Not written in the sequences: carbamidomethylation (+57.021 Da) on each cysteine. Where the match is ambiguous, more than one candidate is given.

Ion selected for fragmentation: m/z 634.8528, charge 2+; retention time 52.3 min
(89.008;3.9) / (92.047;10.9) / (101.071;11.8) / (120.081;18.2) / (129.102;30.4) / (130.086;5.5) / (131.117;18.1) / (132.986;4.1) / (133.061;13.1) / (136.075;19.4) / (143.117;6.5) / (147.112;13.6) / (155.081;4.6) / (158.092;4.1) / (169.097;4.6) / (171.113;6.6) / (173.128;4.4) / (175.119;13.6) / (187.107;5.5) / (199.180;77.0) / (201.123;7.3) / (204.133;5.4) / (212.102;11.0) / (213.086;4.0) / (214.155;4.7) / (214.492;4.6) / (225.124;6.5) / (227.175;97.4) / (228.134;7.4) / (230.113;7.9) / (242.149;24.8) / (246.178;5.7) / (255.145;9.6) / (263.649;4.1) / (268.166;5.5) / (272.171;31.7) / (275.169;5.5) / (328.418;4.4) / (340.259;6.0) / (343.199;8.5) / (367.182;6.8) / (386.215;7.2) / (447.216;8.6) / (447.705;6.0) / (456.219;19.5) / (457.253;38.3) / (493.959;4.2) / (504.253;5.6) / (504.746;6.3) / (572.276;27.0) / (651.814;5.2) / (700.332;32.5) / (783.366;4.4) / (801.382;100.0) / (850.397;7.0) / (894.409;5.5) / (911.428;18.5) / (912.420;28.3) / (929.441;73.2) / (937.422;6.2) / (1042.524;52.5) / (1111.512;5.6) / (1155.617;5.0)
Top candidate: LLIQTQDANPR
P(correct): 0.99
Modified residues: none; Chemical formula: C54H93N17O18; Bonds covered: 10 of 10; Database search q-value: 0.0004; Precursor neutral mass: 1267.691 Da; Order taken from the database: none
Annotation: 101.071 -> Imm-Q; 158.092 -> y1-NH3; 175.119 -> y1; 199.180 -> a2; 212.102 -> internal NP; 214.155 -> internal IQ-CO; 227.175 -> b2; 230.113 -> internal QT; 242.149 -> internal IQ; 255.145 -> y2-NH3; 272.171 -> y2; 340.259 -> b3; 343.199 -> internal IQT; 386.215 -> y3; 456.219 -> y8-H2O^2; 457.253 -> y4; 572.276 -> y5; 700.332 -> y6; 783.366 -> y7-H2O; 801.382 -> y7; 911.428 -> y8-H2O; 912.420 -> y8-NH3; 929.441 -> y8; 1042.524 -> y9; 1155.617 -> y10

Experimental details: Enzyme: trypsin. Acquisition details: instrument Q Exactive, fragmentation HCD.